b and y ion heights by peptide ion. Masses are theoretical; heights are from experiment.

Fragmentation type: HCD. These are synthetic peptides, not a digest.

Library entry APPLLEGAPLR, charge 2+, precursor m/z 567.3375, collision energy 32
169.097 : 38 b2
175.119 : 13 y1
257.161 : 4 y5²⁺
266.150 : 14 b3
288.203 : 5 y2
378.224 : 2 y7²⁺
379.234 : 8 b4
385.256 : 10 y3
456.293 : 2 y4
483.293 : 18 y9²⁺
492.318 : 4 b5
513.314 : 28 y5
531.819 : 70 y10²⁺
621.361 : 5 b6
642.357 : 22 y6
678.382 : 1 b7
755.441 : 20 y7
846.472 : 1 b9
868.525 : 9 y8
965.578 : 100 y9
1062.631 : 1 y10

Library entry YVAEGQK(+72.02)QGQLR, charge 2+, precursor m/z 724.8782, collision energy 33
175.119 : 35 y1
263.139 : 59 b2
288.203 : 11 y2
334.176 : 18 b3
401.233 : 3 y6²⁺
416.262 : 6 y3
463.219 : 3 b4
473.283 : 41 y4
493.773 : 2 y8²⁺
593.812 : 3 y10²⁺
601.342 : 40 y5
801.458 : 43 y6
848.415 : 2 b7
929.516 : 13 y7
986.538 : 87 y8
1115.580 : 45 y9
1186.617 : 100 y10
1285.686 : 5 y11

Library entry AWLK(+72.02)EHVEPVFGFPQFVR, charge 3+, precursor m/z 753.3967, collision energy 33
175.119 : 24 y1
258.124 : 46 b2
274.187 : 5 y2
323.687 : 34 y5²⁺
371.208 : 4 b3
397.221 : 5 y6²⁺
421.256 : 7 y3
533.272 : 5 b8²⁺
549.314 : 9 y4
571.324 : 2 b4
581.798 : 7 b9²⁺
597.327 : 2 y10²⁺
631.332 : 3 b10²⁺
646.367 : 100 y5
700.366 : 2 b5
779.912 : 5 y13²⁺
793.436 : 13 y6
837.425 : 12 b6
844.433 : 3 y14²⁺
850.457 : 65 y7
936.494 : 19 b7
944.491 : 6 y15²⁺
997.525 : 78 y8
1001.033 : 12 y16²⁺
1042.536 : 4 b17²⁺
1065.536 : 41 b8
1096.594 : 7 y9
1162.589 : 5 b9
1193.647 : 42 y10
1261.658 : 18 b10
1322.689 : 18 y11
1408.726 : 3 b11
1421.758 : 6 y12
1465.747 : 9 b12
1687.859 : 2 y14

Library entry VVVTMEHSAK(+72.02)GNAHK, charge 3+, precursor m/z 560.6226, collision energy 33
147.113 : 8 y1
199.144 : 89 b2
284.172 : 22 y2
298.213 : 6 b3
355.209 : 6 y3
399.260 : 2 b4
469.252 : 3 y4
511.262 : 31 y9²⁺
526.273 : 22 y5
575.784 : 10 y10²⁺
641.304 : 28 y11²⁺
691.828 : 71 y12²⁺
726.389 : 15 y6
741.362 : 100 y13²⁺
790.896 : 16 y14²⁺
797.426 : 22 y7
884.458 : 50 y8
1021.517 : 31 y9
1150.560 : 13 y10
1281.600 : 9 y11

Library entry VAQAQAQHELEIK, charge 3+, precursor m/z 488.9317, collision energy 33
147.113 : 100 y1
171.113 : 90 b2
260.197 : 61 y2
299.171 : 5 b3
389.239 : 10 y3
448.745 : 14 y7²⁺
484.264 : 5 y8²⁺
502.324 : 8 y4
548.293 : 4 y9²⁺
583.812 : 25 y10²⁺
647.841 : 8 y11²⁺
683.360 : 16 y12²⁺
768.425 : 30 y6
896.484 : 10 y7
967.521 : 29 y8
1095.579 : 9 y9
1166.616 : 13 y10

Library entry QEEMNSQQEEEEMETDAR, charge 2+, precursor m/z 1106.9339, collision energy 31
175.119 : 22 y1
246.156 : 100 y2
258.108 : 43 b2
361.183 : 23 y3
387.151 : 49 b3
462.231 : 47 y4
518.192 : 11 b4
591.273 : 48 y5
632.234 : 5 b5
722.314 : 34 y6
847.325 : 5 b7
848.342 : 10 y14²⁺
851.356 : 21 y7
975.384 : 1 b8
978.383 : 8 y16²⁺
980.399 : 48 y8
1109.442 : 31 y9
1233.469 : 1 b10
1238.484 : 28 y10
1366.543 : 19 y11
1491.554 : 2 b12
1494.601 : 15 y12
1581.633 : 23 y13
1622.594 : 1 b13

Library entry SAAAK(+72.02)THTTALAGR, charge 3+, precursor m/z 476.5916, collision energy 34
159.076 : 100 b2
175.119 : 48 y1
230.114 : 24 b3
232.140 : 13 y2
303.178 : 26 y3
413.730 : 28 y8²⁺
416.262 : 21 y4
464.254 : 16 y9²⁺
487.299 : 23 y5
564.312 : 53 y10²⁺
588.346 : 54 y6
599.831 : 58 y11²⁺
635.349 : 62 y12²⁺
670.868 : 8 y13²⁺
689.394 : 98 y7
826.453 : 69 y8
927.501 : 76 y9
1127.617 : 9 y10

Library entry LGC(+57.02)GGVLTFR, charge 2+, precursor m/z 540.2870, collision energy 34
171.113 : 18 b2
175.119 : 18 y1
322.187 : 10 y2
331.143 : 9 b3
388.165 : 1 b4
423.235 : 23 y3
445.186 : 2 b5
455.234 : 9 y8²⁺
536.319 : 45 y4
635.388 : 12 y5
692.409 : 32 y6
749.430 : 100 y7
758.387 : 4 b8
909.461 : 28 y8
966.483 : 78 y9

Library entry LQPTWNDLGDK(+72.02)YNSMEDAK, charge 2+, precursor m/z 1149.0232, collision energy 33
147.113 : 43 y1
218.150 : 97 y2
242.150 : 100 b2
333.177 : 46 y3
462.219 : 34 y4
593.260 : 23 y5
680.292 : 46 y6
794.335 : 44 y7
957.398 : 59 y8
1157.514 : 44 y9
1272.541 : 18 y10
1329.563 : 60 y11
1442.647 : 17 y12
1557.674 : 24 y13
1671.717 : 23 y14

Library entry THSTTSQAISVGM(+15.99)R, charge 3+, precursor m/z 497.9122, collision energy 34
175.119 : 28 y1
239.114 : 28 b2
322.154 : 7 y2
326.146 : 13 b3
372.170 : 7 b7²⁺
379.176 : 38 y3
427.194 : 8 b4
478.244 : 19 y4
528.241 : 16 b5
565.276 : 100 y5
615.273 : 9 b6
678.360 : 22 y6
743.332 : 30 b7
749.397 : 7 y7
814.369 : 47 b8

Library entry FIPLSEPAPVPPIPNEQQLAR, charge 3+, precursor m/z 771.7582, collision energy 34
175.119 : 50 y1
246.156 : 4 y2
261.160 : 9 b2
471.297 : 4 b4
478.251 : 29 y8²⁺
487.299 : 3 y4
615.357 : 4 y5
631.846 : 100 y11²⁺
687.371 : 4 b6
744.400 : 13 y6
855.461 : 4 b8
858.443 : 11 y7
955.496 : 99 y8
1051.582 : 6 b10
1165.632 : 31 y10
1262.685 : 30 y11